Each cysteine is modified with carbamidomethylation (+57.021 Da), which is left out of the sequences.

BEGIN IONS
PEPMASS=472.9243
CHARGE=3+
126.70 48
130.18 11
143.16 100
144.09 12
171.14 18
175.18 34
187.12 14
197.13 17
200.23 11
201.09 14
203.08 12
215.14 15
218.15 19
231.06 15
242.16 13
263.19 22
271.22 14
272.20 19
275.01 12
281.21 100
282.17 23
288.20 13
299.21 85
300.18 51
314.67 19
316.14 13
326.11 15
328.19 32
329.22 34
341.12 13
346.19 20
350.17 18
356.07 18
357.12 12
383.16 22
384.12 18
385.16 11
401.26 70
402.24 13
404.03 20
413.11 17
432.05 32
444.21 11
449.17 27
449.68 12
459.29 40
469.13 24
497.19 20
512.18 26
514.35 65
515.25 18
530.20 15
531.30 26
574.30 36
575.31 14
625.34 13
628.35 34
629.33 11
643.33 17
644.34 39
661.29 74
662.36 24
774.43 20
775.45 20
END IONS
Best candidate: IGEITELSDIQAK, 0.99
Modified residues: none
Theoretical neutral mass: 1415.7508 Da
Explained intensity: 32%
Cleavages seen: 8 of 12
Protein: S-adenosylmethionine synthase (metK, Q10VU5)
Protein positions: 205-217
Observed mass: 1415.751 Da
Peaks accounted for: a2 (143.16) | b2 (171.14) | y2-NH3 (201.09) | y2 (218.15) | a3 (272.20) | y3-H2O (328.19) | y3 (346.19) | y4 (459.29) | b5 (514.35) | b5 isotope (515.25) | y5 (574.30) | y5 isotope (575.31) | b6-H2O (625.34) | b6 (643.33) | y6 (661.29) | y6 isotope (662.36) | y7 (774.43)

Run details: This sample is of Trichodesmium erythraeum IMS101 origin. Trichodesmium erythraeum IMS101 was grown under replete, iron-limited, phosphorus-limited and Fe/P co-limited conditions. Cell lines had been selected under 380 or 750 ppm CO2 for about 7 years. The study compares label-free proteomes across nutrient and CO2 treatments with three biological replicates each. Proteins extracted, embedded in polyacrylamide tube gel, reduced, alkylated, trypsin digested, peptides extracted; label-free LC-MS/MS on Orbitrap Fusion. The sample: strain: IMS101. Digestion protease: trypsin. Instrument = Orbitrap Fusion. The fragment scans are low resolution (about ±0.5 m/z).